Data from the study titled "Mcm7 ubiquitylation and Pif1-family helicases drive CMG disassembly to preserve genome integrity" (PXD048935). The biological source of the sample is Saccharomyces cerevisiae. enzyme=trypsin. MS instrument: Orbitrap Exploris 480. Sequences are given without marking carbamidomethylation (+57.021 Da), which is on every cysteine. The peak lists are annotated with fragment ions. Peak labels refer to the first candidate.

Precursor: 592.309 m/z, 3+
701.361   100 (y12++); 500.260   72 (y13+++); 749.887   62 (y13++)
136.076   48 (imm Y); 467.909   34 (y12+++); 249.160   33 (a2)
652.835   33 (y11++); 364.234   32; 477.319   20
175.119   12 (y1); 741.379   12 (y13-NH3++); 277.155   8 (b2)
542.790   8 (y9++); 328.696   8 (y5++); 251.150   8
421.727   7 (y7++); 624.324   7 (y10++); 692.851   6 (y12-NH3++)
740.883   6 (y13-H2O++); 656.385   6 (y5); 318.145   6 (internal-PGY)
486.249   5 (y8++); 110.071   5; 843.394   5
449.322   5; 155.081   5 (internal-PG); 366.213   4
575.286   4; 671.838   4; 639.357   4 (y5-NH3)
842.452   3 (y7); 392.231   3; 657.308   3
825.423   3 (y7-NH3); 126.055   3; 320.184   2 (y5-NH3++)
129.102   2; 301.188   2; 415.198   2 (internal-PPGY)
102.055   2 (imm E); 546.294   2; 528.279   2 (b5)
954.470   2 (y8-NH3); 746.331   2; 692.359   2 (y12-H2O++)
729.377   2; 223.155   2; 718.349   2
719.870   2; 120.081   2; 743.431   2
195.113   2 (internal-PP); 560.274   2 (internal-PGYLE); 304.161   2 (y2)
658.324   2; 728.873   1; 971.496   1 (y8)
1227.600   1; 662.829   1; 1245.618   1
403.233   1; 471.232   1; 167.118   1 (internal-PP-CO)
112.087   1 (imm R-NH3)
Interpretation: YLPPGYLEGEPVRER (prob. 0.99)
Modified residues: none
Chemical formula: C81H123N21O24
Calculated mass: 1773.9050 Da
Share of listed intensity explained: 80%
Protein: DNA replication licensing factor MCM3 (MCM3, P24279)
Observed mass: 1773.905 Da
Order taken from the database: Y1-L2, G9-E10, P11-R13